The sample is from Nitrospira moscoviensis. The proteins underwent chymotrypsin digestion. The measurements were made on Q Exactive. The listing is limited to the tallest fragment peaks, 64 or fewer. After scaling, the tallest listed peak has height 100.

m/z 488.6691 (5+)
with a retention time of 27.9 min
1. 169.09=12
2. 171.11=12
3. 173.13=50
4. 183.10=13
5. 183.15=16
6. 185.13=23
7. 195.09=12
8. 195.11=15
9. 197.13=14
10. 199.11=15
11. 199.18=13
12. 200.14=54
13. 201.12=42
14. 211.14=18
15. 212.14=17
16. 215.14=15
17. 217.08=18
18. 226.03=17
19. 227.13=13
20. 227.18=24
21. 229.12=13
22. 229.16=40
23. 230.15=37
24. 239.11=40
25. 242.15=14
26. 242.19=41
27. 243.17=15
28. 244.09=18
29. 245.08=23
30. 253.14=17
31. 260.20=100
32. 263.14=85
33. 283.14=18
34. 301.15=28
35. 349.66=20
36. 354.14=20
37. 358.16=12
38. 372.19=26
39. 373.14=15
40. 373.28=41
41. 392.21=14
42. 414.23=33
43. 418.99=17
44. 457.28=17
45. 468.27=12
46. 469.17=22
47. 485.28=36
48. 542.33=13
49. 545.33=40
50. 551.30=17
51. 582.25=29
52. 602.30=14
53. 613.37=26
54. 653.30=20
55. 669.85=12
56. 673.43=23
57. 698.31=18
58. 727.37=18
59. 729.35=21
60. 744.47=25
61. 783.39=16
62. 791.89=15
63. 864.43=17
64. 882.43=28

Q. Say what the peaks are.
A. 260.20 is y2+; 373.28 is y3+; 545.33 is y5+; 673.43 is y6+; 744.47 is y7+; 230.15 is b2+; 468.27 is b4+; 698.31 is b6+; 349.66 is b6++; 882.43 is b8+; 669.85 is b12++; 727.37 is b13++; 791.89 is b14++; 242.19 is y2-H2O+; 243.17 is y2-NH3+; 212.14 is b2-H2O+; 283.14 is b5-H2O++; 864.43 is b8-H2O+; 783.39 is b14-NH3++; 301.15 is internal KGD; 354.14 is internal THD; 358.16 is internal DEI; 372.19 is internal AKGD; 414.23 is internal KGDI; 457.28 is internal KSLQ; 469.17 is internal THDD

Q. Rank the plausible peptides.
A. TKTHDDLAKSLQDEIAKGDIKL
Confidence in the match: near certain

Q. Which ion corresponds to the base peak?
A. The ion y2+ accounts for m/z 260.20: the last 2 residues (KL), charge 1+.

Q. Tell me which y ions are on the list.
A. y2, y3, y5, y6 and y7.